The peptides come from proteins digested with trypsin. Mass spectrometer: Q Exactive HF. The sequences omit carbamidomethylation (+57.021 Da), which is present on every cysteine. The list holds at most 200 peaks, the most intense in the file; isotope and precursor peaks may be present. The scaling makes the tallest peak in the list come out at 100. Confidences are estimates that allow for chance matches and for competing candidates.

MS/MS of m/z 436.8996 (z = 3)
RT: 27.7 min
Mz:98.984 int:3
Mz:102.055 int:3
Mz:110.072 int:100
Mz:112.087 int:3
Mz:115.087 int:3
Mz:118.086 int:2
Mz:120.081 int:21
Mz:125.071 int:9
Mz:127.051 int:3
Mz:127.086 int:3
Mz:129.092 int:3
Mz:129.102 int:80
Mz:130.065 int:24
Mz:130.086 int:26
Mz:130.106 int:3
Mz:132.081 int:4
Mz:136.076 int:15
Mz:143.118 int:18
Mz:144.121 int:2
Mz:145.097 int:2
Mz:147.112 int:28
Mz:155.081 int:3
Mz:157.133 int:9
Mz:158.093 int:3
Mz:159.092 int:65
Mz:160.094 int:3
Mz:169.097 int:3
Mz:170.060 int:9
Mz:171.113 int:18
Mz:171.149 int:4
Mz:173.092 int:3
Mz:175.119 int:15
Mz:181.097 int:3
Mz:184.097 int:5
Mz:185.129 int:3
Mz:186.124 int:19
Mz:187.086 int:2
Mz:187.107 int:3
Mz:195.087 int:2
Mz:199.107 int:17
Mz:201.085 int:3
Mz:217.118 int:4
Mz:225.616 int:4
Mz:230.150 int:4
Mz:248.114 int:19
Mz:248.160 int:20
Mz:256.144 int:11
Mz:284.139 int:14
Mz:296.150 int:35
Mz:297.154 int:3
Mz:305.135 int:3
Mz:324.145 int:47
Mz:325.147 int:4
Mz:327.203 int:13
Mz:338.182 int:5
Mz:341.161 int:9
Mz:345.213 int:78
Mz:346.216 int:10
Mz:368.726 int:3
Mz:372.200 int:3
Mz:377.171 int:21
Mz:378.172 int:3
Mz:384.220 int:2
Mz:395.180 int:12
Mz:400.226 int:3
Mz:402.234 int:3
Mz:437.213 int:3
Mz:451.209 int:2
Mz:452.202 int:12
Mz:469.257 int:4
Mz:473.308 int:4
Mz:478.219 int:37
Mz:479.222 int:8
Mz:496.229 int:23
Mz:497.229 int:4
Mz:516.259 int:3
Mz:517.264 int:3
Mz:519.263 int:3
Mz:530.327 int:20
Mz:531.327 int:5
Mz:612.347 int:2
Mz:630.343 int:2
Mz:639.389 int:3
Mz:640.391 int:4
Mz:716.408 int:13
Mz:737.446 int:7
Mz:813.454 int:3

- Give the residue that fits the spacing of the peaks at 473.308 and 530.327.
  Spacing 57.019 -> glycine (G), residue mass 57.021.

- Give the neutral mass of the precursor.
  The value is 1307.677 Da, the product of (m/z − 1.00728) and 3.

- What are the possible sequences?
  1. HWATPWGKPTK	high

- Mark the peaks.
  {"110.072": "immonium H", "129.102": "y1-H2O", "130.086": "y1-NH3", "130.106": "y1-H2O isotope", "145.097": "internal AT-CO", "147.112": "y1", "155.081": "internal AT-H2O", "159.092": "immonium W", "160.094": "immonium W isotope", "171.113": "internal TP-CO", "173.092": "internal AT", "181.097": "internal TP-H2O", "186.124": "internal GK", "199.107": "internal TP", "230.150": "y2-H2O", "248.160": "y2", "256.144": "internal PW-CO", "284.139": "internal PW", "296.150": "a2", "297.154": "a2 isotope", "324.145": "b2", "325.147": "b2 isotope", "327.203": "y3-H2O", "341.161": "internal PWG", "345.213": "y3", "346.216": "y3 isotope", "372.200": "internal WGK", "377.171": "b3-H2O", "378.172": "b3-H2O isotope", "395.180": "b3", "469.257": "internal PWGK", "473.308": "y4", "478.219": "b4-H2O", "479.222": "b4-H2O isotope", "496.229": "b4", "497.229": "b4 isotope", "530.327": "y5", "531.327": "y5 isotope", "716.408": "y6", "813.454": "y7"}

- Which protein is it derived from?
  Large ribosomal subunit protein uL2 (rplB, A0A1I7ND60, Hyphomicrobium facile), residues 241 to 251; number of other genes with the same peptide: 1.